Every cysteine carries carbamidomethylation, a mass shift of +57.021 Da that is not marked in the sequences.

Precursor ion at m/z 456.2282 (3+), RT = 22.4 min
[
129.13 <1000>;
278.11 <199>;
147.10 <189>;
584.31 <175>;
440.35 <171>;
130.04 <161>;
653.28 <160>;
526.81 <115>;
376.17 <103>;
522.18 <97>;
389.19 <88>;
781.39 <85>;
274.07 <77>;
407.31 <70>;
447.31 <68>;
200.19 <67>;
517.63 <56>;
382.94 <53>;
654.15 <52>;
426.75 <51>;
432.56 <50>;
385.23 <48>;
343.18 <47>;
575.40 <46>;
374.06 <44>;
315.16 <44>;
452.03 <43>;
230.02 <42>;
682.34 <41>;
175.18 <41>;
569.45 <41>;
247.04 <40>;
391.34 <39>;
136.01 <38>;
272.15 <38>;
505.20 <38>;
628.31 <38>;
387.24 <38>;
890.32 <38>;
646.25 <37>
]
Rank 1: AKDGTLKMDEMK
Assignment confidence: very strong, 99%
Calculated monoisotopic mass: 1365.6632 Da
Precursor mass error: -0.3 ppm
Share of listed intensity explained: 62%
Cleavages seen: 8 of 11
Precursor neutral mass: 1365.663 Da
Peak labels: 129.13 = y1-18, 278.11 = y2, 147.10 = y1, 584.31 = y10^2, 653.28 = y5, 526.81 = y9^2, 522.18 = y4, 389.19 = y3-18, 781.39 = y6, 407.31 = y3, 200.19 = b2, 654.15 = y5 13C, 315.16 = b3, 391.34 = y6^2, 505.20 = y4-17

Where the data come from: The study's record names Rhizobium sp. Leaf68 and Sphingomonas sp. Leaf257. Protein cleavage by trypsin. Data were collected with HCD fragmentation on Orbitrap Fusion. Fragment masses are of low resolution, good to about 0.5 m/z.